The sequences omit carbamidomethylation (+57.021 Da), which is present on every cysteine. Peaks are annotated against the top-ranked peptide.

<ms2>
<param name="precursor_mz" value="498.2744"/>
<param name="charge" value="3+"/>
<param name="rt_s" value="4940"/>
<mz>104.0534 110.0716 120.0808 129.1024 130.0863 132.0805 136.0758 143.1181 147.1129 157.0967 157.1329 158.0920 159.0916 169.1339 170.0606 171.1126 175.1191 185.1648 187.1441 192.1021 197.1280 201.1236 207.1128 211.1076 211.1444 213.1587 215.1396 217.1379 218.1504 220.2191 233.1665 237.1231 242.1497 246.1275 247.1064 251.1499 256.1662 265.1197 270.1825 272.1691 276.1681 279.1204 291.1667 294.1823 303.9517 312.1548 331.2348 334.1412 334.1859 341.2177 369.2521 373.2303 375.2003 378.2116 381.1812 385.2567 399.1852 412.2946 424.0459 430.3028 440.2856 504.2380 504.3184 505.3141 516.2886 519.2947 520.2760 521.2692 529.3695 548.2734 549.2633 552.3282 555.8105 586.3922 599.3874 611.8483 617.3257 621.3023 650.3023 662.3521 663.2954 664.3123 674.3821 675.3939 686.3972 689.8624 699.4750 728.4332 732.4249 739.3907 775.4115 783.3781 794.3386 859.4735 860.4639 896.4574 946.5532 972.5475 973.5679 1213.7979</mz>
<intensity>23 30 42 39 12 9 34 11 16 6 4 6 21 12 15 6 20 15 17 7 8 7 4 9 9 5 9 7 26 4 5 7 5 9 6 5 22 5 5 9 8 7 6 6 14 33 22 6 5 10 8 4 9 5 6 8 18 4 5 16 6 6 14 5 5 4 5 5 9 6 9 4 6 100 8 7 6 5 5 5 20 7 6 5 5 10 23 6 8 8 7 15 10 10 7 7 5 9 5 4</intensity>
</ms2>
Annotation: imm(M) 104.05, y(1)-H2O 129.10, y(1)-NH3 130.09, imm(Y) 136.08, y(1) 147.11, y(2)-NH3 201.12, y(2) 218.15, a(2) 237.12, b(2)-H2O 247.11, int GVV 256.17, b(2) 265.12, int LGV 270.18, int PVD 312.15, y(3) 331.23, b(3)-H2O 334.14, int LGVV 369.25, int SPVD 399.19, y(4)-H2O 412.29, y(4) 430.30, a(5) 520.28, y(5) 529.37, b(5) 548.27, y(6) 586.39, b(6) 663.30, y(7) 699.48, b(7) 794.34
First choice: YTSPVDMLGVVLAK (confident, 99%)
Chemical formula: C68H113N15O20S
Precursor mass error: +0.4 ppm
Matched intensity: 44%
Protein match: Nebulin (Neb, A0A571BF58)
Protein positions: 2352-2365
Protein's organism: Mus musculus
Measured neutral mass: 1491.801 Da
Order taken from the database: Y1-T2, S3-V5

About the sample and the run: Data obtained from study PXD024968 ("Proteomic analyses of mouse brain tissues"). The biological source of the sample is Mus musculus. Protease used: trypsin. Acquired on Q Exactive HF with HCD.